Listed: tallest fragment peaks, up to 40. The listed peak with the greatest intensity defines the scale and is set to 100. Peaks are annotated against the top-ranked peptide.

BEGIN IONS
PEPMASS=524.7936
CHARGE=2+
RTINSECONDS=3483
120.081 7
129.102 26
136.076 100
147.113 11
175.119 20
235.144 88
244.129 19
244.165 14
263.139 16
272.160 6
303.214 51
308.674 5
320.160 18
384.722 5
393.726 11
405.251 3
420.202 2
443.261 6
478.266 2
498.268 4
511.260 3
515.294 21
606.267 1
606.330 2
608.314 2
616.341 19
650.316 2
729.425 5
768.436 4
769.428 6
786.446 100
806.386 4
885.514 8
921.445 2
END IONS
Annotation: Y immonium 136.08, y1 175.12, a2 235.14, int DK 244.13, b2 263.14, int GLT 272.16, y2 303.21, y5(2+) 308.67, b3 320.16, y7-H2O(2+) 384.72, y7(2+) 393.73, y8(2+) 443.26, y4-NH3 498.27, y4 515.29, y5 616.34, y6 729.43, y7-H2O 768.44, y7 786.45, y8 885.51
Likeliest peptide: YVGLTPDKR 0.99
Chemical formula: C47H77N13O14; Monoisotopic mass: 1047.5713 Da; Mass error: +1.3 ppm; Matched intensity: 85%; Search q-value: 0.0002; From protein: DNA topoisomerase 3-alpha (TOP3A, Q13472); Residues: 550-558; Organism: Homo sapiens; Order taken from the database: P6-D7

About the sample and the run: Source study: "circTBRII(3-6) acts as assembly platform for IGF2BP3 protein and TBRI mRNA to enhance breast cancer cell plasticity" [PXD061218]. The sample was sourced from Homo sapiens. The sample: strain: MDA-MB-231; material: cell lysate; extract: RNA pull-down with biotinylated antisense probe, on-bead tryptic digest. The peptides come from proteins digested with trypsin. Acquisition details: instrument Orbitrap Exploris 480, fragmentation HCD.